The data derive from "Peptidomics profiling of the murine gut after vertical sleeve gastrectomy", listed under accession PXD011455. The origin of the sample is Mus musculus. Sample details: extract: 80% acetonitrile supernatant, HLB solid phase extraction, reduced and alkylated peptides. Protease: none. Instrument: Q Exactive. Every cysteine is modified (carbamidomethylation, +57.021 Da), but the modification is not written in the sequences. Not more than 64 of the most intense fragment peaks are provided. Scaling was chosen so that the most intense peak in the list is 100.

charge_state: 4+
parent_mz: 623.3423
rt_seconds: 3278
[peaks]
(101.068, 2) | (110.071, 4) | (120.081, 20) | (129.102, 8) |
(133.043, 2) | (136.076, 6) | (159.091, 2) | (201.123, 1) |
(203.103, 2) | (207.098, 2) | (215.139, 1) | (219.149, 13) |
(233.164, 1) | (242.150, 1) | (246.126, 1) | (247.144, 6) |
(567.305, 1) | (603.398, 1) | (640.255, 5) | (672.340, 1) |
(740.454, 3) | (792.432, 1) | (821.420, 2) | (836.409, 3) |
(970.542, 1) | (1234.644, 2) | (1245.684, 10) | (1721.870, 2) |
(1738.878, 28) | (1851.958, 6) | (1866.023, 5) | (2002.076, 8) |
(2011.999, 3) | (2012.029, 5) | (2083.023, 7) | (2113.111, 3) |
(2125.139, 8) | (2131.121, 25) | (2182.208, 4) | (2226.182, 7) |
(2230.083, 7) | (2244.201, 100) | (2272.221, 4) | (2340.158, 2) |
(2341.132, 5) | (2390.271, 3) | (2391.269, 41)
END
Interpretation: VFLENVIRDAVTYTEHAKRKT
How sure: 0.90
Modifications: none
Molecular formula: C111H180N32O33
Calculated mass: 2489.3391 Da
Intensity explained: 65%
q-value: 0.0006
Peaks accounted for:
110.071 imm H
120.081 imm F
136.076 imm Y
201.123 VT internal
219.149 a2
247.144 b2
567.305 y9²⁺
603.398 y5
740.454 y6
970.542 y8
1234.644 y10
2002.076 y17
2113.111 y18-H2O
2131.121 y18
2226.182 b19-NH3
2244.201 y19
2391.269 y20